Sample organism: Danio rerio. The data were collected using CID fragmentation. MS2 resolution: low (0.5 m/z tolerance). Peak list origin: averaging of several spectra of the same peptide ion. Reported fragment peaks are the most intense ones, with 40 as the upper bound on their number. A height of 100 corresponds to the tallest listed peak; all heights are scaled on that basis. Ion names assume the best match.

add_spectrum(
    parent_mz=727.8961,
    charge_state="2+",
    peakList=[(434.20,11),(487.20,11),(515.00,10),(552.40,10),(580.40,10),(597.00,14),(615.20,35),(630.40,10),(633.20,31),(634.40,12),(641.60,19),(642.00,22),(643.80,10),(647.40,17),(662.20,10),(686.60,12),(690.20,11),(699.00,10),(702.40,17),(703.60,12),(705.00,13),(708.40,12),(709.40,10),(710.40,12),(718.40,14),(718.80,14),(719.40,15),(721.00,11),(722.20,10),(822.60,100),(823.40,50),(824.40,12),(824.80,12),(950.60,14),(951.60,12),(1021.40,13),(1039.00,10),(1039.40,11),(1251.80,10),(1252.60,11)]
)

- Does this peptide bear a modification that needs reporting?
  Modifications to report: none.

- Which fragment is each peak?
  822.60 y8, 950.60 y9 +Q, 434.20 b5, 633.20 b7 +AQ, 1039.40 b11, 1251.80 b13 +LV, 708.40 y7-NH3, 487.20 b6-H2O, 615.20 b7-H2O, 1021.40 b11-H2O or y10, 718.80 precursor-H2O^2+, 823.40 y8 M+1

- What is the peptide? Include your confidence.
  1. GSSDSAQPPLVLVGK | very high, 99%

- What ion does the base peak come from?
  The peak at m/z 822.60 is assigned to y8, which represents the last 8 residues (PPLVLVGK), charge 1+.

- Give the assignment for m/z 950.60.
  Ion: y9. m/z: 950.60. Corresponds to the last 9 residues (QPPLVLVGK), charge 1+.

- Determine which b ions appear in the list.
  b5, b7, b11 and b13.